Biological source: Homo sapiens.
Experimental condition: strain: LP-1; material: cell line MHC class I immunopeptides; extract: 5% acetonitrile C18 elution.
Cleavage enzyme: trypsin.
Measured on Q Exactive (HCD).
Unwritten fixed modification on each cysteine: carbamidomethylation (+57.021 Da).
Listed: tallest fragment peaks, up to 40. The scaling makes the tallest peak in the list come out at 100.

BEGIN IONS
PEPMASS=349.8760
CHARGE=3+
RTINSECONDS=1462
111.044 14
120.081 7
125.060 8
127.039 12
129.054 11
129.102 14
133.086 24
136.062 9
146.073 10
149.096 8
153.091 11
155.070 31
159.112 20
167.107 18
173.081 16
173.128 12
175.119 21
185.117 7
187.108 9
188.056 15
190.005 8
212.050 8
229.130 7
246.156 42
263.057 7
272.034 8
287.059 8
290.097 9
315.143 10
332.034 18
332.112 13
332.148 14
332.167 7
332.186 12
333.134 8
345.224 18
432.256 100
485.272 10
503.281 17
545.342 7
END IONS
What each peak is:
mz,ion
175.119,y1+ +R
246.156,y2+ +A
345.224,y3+ +V
432.256,y4+ +S
545.342,y5+ +I
503.281,b5+
229.130,y2-NH3+
485.272,b5-H2O+
Top candidate: SKSISISVAR
P(correct): 99%
Runners-up: -
PTMs: none | Chemical formula: C44H82N14O15 | Calculated monoisotopic mass: 1046.6084 Da | Error: -2.1 ppm | Matched intensity: 37% | Bonds covered: 5 of 9 | Neutral mass: 1046.606 Da | Peptide ends: one end was not made by the enzyme